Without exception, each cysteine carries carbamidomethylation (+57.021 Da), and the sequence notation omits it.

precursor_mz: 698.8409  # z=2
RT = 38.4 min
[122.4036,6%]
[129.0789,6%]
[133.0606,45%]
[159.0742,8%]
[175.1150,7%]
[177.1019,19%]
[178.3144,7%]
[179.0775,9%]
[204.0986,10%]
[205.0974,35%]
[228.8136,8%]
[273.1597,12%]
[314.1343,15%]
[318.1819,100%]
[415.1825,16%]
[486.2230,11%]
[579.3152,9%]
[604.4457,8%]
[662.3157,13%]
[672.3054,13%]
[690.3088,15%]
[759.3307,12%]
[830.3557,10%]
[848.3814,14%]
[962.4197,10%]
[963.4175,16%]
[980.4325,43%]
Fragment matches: 133.0606 is y1, 204.0986 is y2, 980.4325 is y10, 205.0974 is b2, 318.1819 is b3, 962.4197 is y10-H2O, 177.1019 is a2, 314.1343 is PTD internal, 415.1825 is PTDT internal, 486.2230 is PTDTA internal
ID: GFIVPTDTAGFSAN, strong, 90%
Elemental formula: C63H93N15O21
Bond coverage: 5 of 13
Source protein: Acyl-CoA dehydrogenase (mmgC4, A0A0D8FS98)
Location: 191-204
Specificity: one end was not made by the enzyme

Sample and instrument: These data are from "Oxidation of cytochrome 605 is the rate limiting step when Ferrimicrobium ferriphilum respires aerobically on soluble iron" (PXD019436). Source species: Ferrimicrobium acidiphilum DSM 19497. Sample details: strain: DSM 19497; material: cells. Peptides were produced with trypsin as the protease. Which instrument and fragmentation? Orbitrap Fusion and HCD.